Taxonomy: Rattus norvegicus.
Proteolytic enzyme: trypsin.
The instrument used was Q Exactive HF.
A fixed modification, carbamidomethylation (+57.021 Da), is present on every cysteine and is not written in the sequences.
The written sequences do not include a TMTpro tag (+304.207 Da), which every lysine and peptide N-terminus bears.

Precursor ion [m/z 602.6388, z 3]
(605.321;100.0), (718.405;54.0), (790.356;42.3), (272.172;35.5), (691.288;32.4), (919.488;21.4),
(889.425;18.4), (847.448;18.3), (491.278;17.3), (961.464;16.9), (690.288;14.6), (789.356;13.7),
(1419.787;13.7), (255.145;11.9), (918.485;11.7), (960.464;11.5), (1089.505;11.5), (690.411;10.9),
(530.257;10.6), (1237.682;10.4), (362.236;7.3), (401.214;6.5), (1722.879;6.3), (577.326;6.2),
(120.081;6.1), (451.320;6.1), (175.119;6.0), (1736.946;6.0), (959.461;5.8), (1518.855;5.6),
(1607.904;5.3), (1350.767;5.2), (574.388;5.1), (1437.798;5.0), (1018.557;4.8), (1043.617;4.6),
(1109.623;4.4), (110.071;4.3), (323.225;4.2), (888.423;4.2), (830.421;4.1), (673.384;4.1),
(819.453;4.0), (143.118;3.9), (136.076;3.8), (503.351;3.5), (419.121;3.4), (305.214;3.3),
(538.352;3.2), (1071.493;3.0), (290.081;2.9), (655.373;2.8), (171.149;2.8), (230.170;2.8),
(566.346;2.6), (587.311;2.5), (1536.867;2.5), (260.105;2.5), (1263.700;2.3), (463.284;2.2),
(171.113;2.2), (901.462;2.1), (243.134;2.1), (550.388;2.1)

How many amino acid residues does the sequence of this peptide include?
Residues: 13.

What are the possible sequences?
1. GENLEAVVCEEPR, probability 99%

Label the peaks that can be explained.
143.118: internal AV-CO, 171.113: internal AV, 175.119: y1, 243.134: internal LE, 255.145: y2-NH3, 260.105: internal VC, 272.172: y2, 290.081: internal CE, 305.214: intact tag, 362.236: b1, 401.214: y3, 419.121: internal CEE, 463.284: a2, 491.278: b2, 530.257: y4, 577.326: a3, 587.311: b3-H2O, 605.321: b3, 690.288: y5, 690.411: a4, 718.405: b4, 789.356: y6, 819.453: a5, 830.421: b5-NH3, 847.448: b5, 888.423: y7, 901.462: b6-NH3, 918.485: b6, 959.461: y8

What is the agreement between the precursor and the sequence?
Against the calculated m/z of 602.6389, the error is -0.2 ppm.